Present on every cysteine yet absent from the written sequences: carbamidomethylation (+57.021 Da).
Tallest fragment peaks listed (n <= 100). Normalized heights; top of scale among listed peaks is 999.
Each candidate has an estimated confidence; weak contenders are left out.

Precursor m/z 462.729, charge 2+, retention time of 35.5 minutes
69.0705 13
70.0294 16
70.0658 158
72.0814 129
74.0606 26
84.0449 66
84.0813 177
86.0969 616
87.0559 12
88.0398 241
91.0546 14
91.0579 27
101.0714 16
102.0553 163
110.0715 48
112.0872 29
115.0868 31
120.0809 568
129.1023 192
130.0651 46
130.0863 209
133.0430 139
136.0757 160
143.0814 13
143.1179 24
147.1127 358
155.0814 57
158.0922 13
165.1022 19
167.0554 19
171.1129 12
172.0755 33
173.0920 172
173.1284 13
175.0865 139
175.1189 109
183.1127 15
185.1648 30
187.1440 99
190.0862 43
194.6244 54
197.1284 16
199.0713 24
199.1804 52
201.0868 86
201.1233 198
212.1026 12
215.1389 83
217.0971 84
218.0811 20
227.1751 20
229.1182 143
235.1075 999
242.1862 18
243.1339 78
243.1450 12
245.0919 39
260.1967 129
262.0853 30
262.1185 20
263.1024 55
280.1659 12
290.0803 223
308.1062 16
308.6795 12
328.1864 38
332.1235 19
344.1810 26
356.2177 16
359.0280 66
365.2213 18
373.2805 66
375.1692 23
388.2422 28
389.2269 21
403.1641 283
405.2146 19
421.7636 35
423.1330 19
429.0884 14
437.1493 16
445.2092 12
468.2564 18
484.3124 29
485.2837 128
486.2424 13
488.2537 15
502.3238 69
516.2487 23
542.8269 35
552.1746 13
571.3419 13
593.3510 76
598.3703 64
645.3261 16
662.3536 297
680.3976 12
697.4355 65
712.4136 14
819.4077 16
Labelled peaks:
m/z 147.1127: y1 +K
m/z 260.1967: y2 +I
m/z 373.2805: y3 +L
m/z 502.3238: y4 +E
m/z 662.3536: y5 +C
m/z 405.2146: y6^2 +F
m/z 263.1024: b2 +DF
m/z 423.1330: b3 +C
m/z 552.1746: b4 +E
m/z 129.1023: y1-H2O
m/z 130.0863: y1-NH3
m/z 242.1862: y2-H2O
m/z 484.3124: y4-H2O
m/z 645.3261: y5-NH3
m/z 245.0919: b2-H2O
m/z 88.0398: a1
m/z 235.1075: a2
m/z 199.1804: int(LI-CO)
m/z 215.1389: int(EL-CO)
m/z 227.1751: int(LI)
m/z 243.1339: int(EL)
m/z 262.0853: int(CE-CO)
m/z 290.0803: int(CE)
m/z 308.1062: int(FC)
m/z 356.2177: int(ELI)
m/z 403.1641: int(CEL)
m/z 437.1493: int(FCE)
m/z 516.2487: int(CELI)
m/z 84.0449: imm E-H2O
m/z 84.0813: imm K-NH3
m/z 86.0969: imm L/I
m/z 102.0553: imm E
m/z 120.0809: imm F
m/z 133.0430: imm C(cam)
Best hit: DFCELIK
Assignment confidence: 99%
PTMs: only the fixed ones
Calculated monoisotopic mass: 923.4423 Da
Intensity explained: 64%
Protein match: Lysine--tRNA ligase (lysS, A3DJ85)
Order taken from the database: none

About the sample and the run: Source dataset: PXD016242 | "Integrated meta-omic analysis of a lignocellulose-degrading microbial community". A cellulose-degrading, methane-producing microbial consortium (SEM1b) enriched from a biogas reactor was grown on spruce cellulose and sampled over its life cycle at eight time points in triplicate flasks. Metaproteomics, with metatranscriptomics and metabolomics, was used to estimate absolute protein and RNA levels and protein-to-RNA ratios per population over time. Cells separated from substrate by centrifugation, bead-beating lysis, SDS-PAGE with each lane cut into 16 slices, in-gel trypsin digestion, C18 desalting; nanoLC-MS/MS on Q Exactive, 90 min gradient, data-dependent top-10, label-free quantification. Digestion: trypsin. Spectra from Q Exactive, fragmentation method HCD.